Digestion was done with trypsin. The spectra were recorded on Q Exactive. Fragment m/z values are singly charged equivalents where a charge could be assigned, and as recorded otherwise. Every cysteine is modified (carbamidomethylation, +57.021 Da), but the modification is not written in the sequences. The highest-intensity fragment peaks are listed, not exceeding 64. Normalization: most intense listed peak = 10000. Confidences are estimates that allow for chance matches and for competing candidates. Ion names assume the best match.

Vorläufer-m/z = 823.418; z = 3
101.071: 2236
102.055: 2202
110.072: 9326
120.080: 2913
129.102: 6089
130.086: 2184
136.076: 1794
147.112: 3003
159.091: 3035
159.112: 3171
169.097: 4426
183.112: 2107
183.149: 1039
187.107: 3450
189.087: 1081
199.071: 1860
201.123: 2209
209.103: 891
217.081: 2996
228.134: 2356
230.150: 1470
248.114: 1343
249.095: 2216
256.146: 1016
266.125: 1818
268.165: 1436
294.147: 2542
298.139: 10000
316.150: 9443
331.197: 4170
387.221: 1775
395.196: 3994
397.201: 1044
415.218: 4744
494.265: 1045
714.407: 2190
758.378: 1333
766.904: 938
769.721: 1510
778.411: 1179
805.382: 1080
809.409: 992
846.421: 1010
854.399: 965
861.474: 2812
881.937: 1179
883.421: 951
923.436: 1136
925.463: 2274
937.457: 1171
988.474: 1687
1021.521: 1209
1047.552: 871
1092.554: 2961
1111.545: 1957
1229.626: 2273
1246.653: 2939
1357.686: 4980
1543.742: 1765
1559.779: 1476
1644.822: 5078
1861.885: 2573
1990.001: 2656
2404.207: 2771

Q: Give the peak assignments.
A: 147.112: y1; 294.147: y2; 395.196: y3; 494.265: y4; 778.411: y7; 925.463: y8; 1111.545: y9; 187.107: b2; 316.150: b3; 415.218: b4; 1021.521: b9; 1092.554: b10; 1229.626: b11; 1357.686: b12; 1543.742: b13; 1861.885: b16; 129.102: y1-18; 130.086: y1-17; 230.150: y2-64; 331.197: y3-64; 714.407: y7-64; 861.474: y8-64; 1047.552: y9-64; 169.097: b2-18; 298.139: b3-18; 397.201: b4-18; 159.112: a2; 387.221: a4; 183.112: int(VT-18); 189.087: int(SE-28); 199.071: int(SE-18); 201.123: int(VT); 209.103: int(AH); 217.081: int(SE); 228.134: int(VQ); 266.125: int(QH); 101.071: imm. Q; 102.055: imm. E; 110.072: imm. H; 120.080: imm. F; 159.091: imm. W

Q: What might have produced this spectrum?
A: VSEVVQHELAHQWFGNLVTM[Oxidation]K, probability 99%

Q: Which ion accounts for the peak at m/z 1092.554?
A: Peak m/z 1092.554 -> b10: the first 10 residues (VSEVVQHELA), charge 1+.